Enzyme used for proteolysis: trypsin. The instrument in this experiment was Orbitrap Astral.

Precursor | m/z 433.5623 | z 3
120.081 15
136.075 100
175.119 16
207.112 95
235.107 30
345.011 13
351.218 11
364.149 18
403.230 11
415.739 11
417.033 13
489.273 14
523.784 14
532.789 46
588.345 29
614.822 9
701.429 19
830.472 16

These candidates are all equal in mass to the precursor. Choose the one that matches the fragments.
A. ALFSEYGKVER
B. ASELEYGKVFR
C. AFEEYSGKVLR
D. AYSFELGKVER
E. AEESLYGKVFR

D (AYSFELGKVER). b and y ions matched: 3 for A, 1 for B, 1 for C, 10 for D and 1 for E.

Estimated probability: 0.99
Peak annotations: imm. F = 120.081 | imm. Y = 136.075 | y1 = 175.119 | a2 = 207.112 | b2 = 235.107 | y6^2 = 351.218 | int SFE = 364.149 | y3 = 403.230 | y7^2 = 415.739 | y8^2 = 489.273 | y9-18^2 = 523.784 | y9^2 = 532.789 | y5 = 588.345 | y6 = 701.429 | y7 = 830.472